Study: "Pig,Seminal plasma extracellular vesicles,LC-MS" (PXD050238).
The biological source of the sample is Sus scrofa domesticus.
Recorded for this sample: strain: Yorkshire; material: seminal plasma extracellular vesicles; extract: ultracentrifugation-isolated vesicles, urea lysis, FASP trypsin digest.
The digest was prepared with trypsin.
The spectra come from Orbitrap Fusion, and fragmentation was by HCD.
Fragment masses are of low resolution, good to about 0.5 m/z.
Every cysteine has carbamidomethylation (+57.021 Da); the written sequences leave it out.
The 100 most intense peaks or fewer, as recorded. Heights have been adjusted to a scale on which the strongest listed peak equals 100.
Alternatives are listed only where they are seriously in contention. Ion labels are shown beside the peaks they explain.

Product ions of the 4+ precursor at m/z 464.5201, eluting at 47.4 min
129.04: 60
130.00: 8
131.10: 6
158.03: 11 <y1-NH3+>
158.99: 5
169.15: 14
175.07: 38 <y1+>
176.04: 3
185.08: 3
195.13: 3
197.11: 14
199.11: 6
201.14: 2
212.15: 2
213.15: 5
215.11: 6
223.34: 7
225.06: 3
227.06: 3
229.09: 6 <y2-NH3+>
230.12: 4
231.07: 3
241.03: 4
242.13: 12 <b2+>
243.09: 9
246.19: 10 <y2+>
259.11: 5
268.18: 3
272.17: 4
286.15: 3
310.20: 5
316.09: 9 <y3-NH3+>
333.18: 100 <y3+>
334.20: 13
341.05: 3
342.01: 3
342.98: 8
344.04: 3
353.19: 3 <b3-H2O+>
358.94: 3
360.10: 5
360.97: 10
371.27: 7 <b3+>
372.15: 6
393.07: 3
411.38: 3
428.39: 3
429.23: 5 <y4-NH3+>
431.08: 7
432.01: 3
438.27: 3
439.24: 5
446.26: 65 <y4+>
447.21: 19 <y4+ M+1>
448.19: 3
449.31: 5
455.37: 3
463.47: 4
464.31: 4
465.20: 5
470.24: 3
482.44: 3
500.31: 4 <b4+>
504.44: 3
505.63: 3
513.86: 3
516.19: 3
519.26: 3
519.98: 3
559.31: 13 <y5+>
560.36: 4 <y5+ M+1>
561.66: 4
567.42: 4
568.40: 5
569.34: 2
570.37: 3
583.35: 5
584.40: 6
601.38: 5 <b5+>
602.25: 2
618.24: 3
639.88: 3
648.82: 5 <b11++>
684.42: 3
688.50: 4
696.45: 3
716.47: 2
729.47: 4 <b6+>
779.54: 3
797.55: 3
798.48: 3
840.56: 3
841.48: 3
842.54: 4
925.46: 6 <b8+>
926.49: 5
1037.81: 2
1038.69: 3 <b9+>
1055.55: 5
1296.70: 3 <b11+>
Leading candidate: LKEETKPVLEELISAR
ID confidence: 0.99
Close rivals: none close
Elemental formula: C82H143N21O27
Share of listed intensity explained: 45%
Cleavages seen: 12 of 15
Observed mass: 1854.051 Da